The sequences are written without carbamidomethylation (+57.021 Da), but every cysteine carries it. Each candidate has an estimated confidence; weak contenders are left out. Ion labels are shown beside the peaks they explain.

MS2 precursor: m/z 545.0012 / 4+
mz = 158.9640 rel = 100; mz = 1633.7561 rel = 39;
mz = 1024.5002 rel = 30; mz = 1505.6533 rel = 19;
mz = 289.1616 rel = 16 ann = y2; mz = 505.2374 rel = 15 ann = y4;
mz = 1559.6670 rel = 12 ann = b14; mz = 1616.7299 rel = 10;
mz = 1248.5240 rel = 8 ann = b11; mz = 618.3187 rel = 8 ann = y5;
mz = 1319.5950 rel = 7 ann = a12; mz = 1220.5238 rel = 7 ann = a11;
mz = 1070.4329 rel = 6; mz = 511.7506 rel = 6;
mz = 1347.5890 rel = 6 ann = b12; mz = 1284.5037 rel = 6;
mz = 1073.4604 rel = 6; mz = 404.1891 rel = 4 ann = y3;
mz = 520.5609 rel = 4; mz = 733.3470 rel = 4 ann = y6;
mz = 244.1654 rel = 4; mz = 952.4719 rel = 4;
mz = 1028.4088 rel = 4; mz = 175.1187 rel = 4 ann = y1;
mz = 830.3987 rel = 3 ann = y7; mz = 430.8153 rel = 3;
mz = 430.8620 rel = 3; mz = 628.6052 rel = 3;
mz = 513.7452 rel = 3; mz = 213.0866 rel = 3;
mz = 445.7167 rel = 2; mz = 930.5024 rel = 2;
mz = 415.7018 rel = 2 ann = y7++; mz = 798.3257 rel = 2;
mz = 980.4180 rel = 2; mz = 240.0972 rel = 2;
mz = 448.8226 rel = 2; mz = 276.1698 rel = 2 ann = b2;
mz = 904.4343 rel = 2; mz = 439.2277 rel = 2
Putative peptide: FKETGDNTGIFVPDITDNR plus a calcium ion in place of two protons (+37.947 Da), site not determined, strong
Protein match: Uncharacterized protein (NVIE_016740, A0A060HS03)
Species: Nitrososphaera viennensis

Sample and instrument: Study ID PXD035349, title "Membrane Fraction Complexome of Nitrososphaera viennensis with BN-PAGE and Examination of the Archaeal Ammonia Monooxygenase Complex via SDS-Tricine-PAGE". Material from Nitrososphaera viennensis EN76 was analysed. Sample conditions: strain: EN76; material: membrane fraction; medium: freshwater medium with ammonium chloride and pyruvate; setting: continuous bioreactor culture; extract: n-dodecyl-beta-D-maltoside solubilised membrane proteins, gel bands. Cleavage enzyme: trypsin. The mass spectrometer used for acquisition was Q Exactive HF. Where isotope peaks gave a fragment's charge, it was converted to its singly charged m/z.